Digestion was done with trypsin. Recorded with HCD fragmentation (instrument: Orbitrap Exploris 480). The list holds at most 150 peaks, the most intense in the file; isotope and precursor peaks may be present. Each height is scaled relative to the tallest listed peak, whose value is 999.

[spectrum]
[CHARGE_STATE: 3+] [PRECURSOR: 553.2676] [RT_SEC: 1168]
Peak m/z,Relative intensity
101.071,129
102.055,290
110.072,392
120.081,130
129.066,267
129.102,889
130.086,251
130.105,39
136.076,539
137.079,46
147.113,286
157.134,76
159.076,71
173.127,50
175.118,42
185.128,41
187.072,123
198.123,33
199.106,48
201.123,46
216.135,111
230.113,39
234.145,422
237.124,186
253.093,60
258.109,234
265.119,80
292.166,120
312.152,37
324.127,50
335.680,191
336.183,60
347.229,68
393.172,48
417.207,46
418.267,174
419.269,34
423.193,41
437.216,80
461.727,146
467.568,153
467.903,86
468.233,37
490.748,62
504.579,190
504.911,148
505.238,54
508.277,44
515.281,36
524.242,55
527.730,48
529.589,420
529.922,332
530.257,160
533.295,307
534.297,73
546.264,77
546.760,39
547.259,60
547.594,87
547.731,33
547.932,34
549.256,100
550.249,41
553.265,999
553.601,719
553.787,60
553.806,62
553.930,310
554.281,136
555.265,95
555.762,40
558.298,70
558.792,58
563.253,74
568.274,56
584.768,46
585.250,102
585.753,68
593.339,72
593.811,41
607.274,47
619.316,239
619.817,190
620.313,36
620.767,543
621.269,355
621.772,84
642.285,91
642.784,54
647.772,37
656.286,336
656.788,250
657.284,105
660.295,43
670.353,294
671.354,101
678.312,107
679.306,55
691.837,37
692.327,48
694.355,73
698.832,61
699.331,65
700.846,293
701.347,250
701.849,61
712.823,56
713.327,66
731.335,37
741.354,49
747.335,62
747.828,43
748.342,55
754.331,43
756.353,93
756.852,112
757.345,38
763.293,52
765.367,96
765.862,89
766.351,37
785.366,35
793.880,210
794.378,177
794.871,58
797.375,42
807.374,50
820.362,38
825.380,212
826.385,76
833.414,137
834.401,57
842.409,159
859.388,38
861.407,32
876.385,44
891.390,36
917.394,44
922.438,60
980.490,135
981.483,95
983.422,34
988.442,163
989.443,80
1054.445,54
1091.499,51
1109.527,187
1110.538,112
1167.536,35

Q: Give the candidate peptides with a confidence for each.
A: AGEYKEFYHDAISK [99%]

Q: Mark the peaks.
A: a2 = 101.071; imm E = 102.055; imm H = 110.072; imm F = 120.081; b2 = 129.066; y1-H2O = 129.102; y1-NH3 = 130.086; y1-H2O isotope = 130.105; imm Y = 136.076; imm Y isotope = 137.079; y1 = 147.113; internal AI-CO = 157.134; internal GE-CO = 159.076; internal AI = 185.128; internal GE = 187.072; y4-NH3^2+ = 201.123; y2-H2O = 216.135; a3 = 230.113; y2 = 234.145; internal HD = 253.093; b3 = 258.109; internal YK = 292.166; y6^2+ = 335.680; y6^2+ isotope = 336.183; y3 = 347.229; y7^2+ = 417.207; y4 = 418.267; y4 isotope = 419.269; internal HDAI = 437.216; y11^3+ = 467.568; y11^3+ isotope = 467.903; y11^3+ 2nd isotope = 468.233; y8^2+ = 490.748; y5-H2O = 515.281; y13^3+ = 529.589; y13^3+ isotope = 529.922; y13^3+ 2nd isotope = 530.257; y5 = 533.295; y5 isotope = 534.297; y9-H2O^2+ = 546.264; y9-H2O^2+ isotope = 546.760; precursor-H2O^3+ = 547.259; precursor-NH3^3+ = 547.594; precursor-NH3^3+ isotope = 547.932; internal EYKE = 550.249; precursor^3+ = 553.265; precursor^3+ isotope = 553.601; precursor^3+ 2nd isotope = 553.930; y9^2+ = 555.265; y9^2+ isotope = 555.762; b9^2+ = 563.253; internal YKEF = 568.274; y10^2+ = 619.316; y10^2+ isotope = 619.817; b10^2+ = 620.767; b10^2+ isotope = 621.269; b10^2+ 2nd isotope = 621.772; b11-NH3^2+ = 647.772; b11^2+ = 656.286; b11^2+ isotope = 656.788; b11^2+ 2nd isotope = 657.284; b6-H2O = 660.295; y6 = 670.353; y6 isotope = 671.354; b6 = 678.312; y11-H2O^2+ = 691.837; y11-NH3^2+ = 692.327; y11^2+ = 700.846; y11^2+ isotope = 701.347; y11^2+ 2nd isotope = 701.849; b12^2+ = 712.823; b12^2+ isotope = 713.327; b13-H2O^2+ = 747.335; y12-NH3^2+ = 756.852; y12^2+ = 765.367; y13-NH3^2+ = 785.366; y13^2+ = 793.880; y13^2+ isotope = 794.378; b7-H2O = 807.374; b7 = 825.380; b7 isotope = 826.385; y7 = 833.414; y8 = 980.490; b8 = 988.442; b8 isotope = 989.443; y9 = 1109.527; y9 isotope = 1110.538